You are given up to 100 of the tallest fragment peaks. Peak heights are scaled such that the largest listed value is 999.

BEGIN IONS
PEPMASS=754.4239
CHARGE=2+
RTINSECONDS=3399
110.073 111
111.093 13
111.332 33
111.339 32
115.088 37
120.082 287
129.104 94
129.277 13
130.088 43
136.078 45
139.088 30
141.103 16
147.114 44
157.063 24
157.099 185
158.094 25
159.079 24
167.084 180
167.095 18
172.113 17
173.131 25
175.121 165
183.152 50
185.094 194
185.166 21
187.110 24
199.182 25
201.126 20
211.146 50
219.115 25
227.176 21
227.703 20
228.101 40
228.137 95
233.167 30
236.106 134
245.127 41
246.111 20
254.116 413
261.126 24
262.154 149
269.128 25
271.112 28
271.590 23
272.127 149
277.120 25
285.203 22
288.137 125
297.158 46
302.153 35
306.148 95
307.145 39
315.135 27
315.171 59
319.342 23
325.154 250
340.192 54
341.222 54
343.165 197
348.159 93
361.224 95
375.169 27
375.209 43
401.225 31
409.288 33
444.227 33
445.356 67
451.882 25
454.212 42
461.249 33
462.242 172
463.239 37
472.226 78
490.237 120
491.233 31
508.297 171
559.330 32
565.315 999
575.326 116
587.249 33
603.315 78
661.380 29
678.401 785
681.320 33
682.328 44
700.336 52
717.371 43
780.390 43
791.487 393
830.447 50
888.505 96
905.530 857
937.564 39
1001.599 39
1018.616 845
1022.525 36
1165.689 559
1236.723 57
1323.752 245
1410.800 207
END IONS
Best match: PSSAFLNLIGFVSR (confident, 99%)
PTMs: none
Formula: C70H110N18O19
Calculated monoisotopic mass: 1506.8195 Da
Protein's organism: Homo sapiens
Peak annotations:
  120.08 immonium F
  157.10 a2
  158.09 y1-17
  159.08 SA internal
  167.08 b2-18
  175.12 y1
  185.09 b2
  187.11 VS internal
  199.18 LI-28 internal
  219.12 AF internal
  227.18 LI internal
  228.10 SSA-18 internal
  228.14 LN internal
  245.13 y2-17
  246.11 SSA internal
  254.12 b3-18
  262.15 y2
  272.13 b3
  288.14 SAF-18 internal
  306.15 SAF internal
  315.17 a4
  325.15 b4-18
  341.22 LNL internal
  343.17 b4
  361.22 y3
  375.21 FLN internal
  462.24 a5
  472.23 b5-18
  490.24 b5
  508.30 y4
  565.32 y5
  575.33 a6
  603.32 b6
  661.38 y6-17
  678.40 y6
  700.34 b7-17
  717.37 b7
  791.49 y7
  830.45 b8
  888.51 y8-17
  905.53 y8
  1018.62 y9
  1165.69 y10
  1236.72 y11
  1323.75 y12
  1410.80 y13

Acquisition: Source organism: Homo sapiens. The spectra were recorded with HCD fragmentation.